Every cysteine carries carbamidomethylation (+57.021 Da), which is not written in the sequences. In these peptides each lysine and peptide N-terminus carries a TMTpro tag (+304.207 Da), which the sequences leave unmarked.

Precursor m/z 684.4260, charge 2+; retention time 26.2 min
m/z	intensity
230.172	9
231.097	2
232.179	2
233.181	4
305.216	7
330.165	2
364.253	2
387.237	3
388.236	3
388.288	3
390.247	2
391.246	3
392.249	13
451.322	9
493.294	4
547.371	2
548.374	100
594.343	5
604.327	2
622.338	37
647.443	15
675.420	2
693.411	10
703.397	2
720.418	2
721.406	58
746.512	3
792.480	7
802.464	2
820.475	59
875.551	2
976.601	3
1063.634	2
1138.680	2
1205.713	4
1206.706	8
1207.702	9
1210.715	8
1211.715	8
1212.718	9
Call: STEVVPK
How sure: near certain, 99%
Other candidates: none
Molecular formula: C49[13C]14H108N10[15N]4O18
Bond coverage: 6 of 6
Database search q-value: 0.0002
Protein's organism: Homo sapiens
Observed mass: 1366.837 Da
Stretches of unproven order: none
Peak labels:
| m/z | ion |
|---|---|
| 548.374 | y2+ |
| 820.475 | b5+ |
| 721.406 | b4+ |
| 622.338 | b3+ |
| 647.443 | y3+ |
| 392.249 | b1+ |
| 693.411 | a4+ |
| 451.322 | y1+ |
| 305.216 | tag ion |
| 792.480 | a5+ |
| 594.343 | a3+ |
| 493.294 | b2+ |
| 746.512 | y4+ |
| 976.601 | y6+ |
| 703.397 | b4-H2O+ |
| 802.464 | b5-H2O+ |
| 330.165 | int TEV |
| 364.253 | a1+ |
| 604.327 | b3-H2O+ |
| 675.420 | prec-H2O++ |
| 231.097 | int TE |
| 875.551 | y5+ |

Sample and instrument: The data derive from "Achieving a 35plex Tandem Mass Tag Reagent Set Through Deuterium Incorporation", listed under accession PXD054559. The analysed material came from Homo sapiens. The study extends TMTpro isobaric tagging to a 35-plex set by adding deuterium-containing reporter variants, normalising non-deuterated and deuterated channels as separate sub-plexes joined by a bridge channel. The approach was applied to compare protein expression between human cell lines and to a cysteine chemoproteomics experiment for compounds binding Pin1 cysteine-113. Proteins were proteolysed with trypsin. Fragmentation | HCD.